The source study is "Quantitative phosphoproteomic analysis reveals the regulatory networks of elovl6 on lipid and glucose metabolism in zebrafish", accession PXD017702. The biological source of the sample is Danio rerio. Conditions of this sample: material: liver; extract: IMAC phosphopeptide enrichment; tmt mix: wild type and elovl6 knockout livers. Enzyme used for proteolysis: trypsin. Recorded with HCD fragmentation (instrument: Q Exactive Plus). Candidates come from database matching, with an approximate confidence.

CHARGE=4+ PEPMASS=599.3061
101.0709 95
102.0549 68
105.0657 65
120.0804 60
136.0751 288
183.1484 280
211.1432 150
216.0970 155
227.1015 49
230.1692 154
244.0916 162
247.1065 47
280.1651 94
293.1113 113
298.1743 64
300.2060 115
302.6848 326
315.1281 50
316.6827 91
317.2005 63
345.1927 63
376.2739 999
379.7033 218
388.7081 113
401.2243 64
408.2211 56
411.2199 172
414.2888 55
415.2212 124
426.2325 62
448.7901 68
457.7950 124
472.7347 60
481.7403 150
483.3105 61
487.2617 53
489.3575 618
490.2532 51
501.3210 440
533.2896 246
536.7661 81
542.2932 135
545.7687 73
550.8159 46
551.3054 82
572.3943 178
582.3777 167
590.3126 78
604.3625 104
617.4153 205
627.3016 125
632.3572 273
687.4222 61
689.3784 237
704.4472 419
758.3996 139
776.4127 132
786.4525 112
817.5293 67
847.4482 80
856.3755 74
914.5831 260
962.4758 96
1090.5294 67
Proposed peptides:
1. (tmt)-SFS(ph)VGSADQYEPLSQIK(tmt) | probable, 90%
2. (tmt)-S(ph)FSVGSADQYEPLSQIK(tmt) | outside chance, 5%
The site of the modification is ambiguous.
Chemical formula: C98[13C]8H167N22[15N]2O36P
Calculated monoisotopic mass: 2393.1922 Da
Mass error: +1.3 ppm
Bonds covered: 7 of 16
Species: Danio rerio
Order not shown by the fragments: F2-E11
Interpreted peaks (top candidate):
101.0709	Imm-Q
102.0549	Imm-E
120.0804	Imm-F
136.0751	Imm-Y
183.1484	internal PL-CO
211.1432	internal PL
216.0970	internal SQ
227.1015	internal EP
230.1692	tag ion
244.0916	internal DQ
280.1651	internal PLS-H2O
293.1113	internal YE
298.1743	internal PLS
315.1281	internal ADQ
317.2005	b1
376.2739	y1
426.2325	internal PLSQ
448.7901	y6-H2O(2+)
457.7950	y6(2+)
489.3575	y2
533.2896	b3-H3PO4
617.4153	y3
632.3572	b4-H3PO4
687.4222	y4-NH3
689.3784	b5-H3PO4
704.4472	y4
776.4127	b6-H3PO4
817.5293	y5
847.4482	b7-H3PO4
856.3755	b6-H2O
914.5831	y6
962.4758	b8-H3PO4
1090.5294	b9-H3PO4